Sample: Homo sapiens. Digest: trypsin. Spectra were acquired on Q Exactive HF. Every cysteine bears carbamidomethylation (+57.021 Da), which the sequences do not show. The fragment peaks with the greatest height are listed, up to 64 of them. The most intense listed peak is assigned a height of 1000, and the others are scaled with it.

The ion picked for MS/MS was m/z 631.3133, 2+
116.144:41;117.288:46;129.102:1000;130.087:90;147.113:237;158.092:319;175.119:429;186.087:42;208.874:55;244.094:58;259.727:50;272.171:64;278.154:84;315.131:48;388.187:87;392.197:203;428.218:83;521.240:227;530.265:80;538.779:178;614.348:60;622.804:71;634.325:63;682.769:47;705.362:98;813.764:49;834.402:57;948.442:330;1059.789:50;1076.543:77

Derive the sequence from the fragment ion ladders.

The precursor ion (m/z 631.3133, charge 2+) has a neutral mass of 1260.612 Da.

y series, reading in from the C-terminus, initial value water plus a proton (19.018):
y1 147.113: +128.095 = K
y2 278.154: +131.041 = M
y3 392.197: +114.043 = N
y4 521.240: +129.043 = E
y5 634.325: +113.085 = L/I
y6 705.362: +71.037 = A
y7 834.402: +129.040 = E
y8 948.442: +114.040 = N
y9 1076.543: +128.101 = K
Delta mass, final y ion to intact peptide (MH+): 185.08 = a gap that may be A + N, or G + Q (this step gives no order)

From these steps alone: {185.08}KNEALENMK. Leu and Ile weigh the same, so both are written L.

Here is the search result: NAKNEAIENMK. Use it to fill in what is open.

- NA: calculated 185.080, observed 185.08
Its calculated mass is 1260.613 Da, and the precursor gives 1260.612.

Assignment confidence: 99%
Identified fragments: 147.113 -> y1, 278.154 -> y2, 392.197 -> y3, 521.240 -> y4, 634.325 -> y5, 705.362 -> y6, 834.402 -> y7, 948.442 -> y8, 1076.543 -> y9, 538.779 -> y9 2+, 186.087 -> b2, 129.102 -> y1-H2O, 130.087 -> y1-NH3, 530.265 -> y9-NH3 2+, 158.092 -> a2, 622.804 -> parent-NH3 2+, 244.094 -> int. NE, 315.131 -> int. NEA, 428.218 -> int. NEAI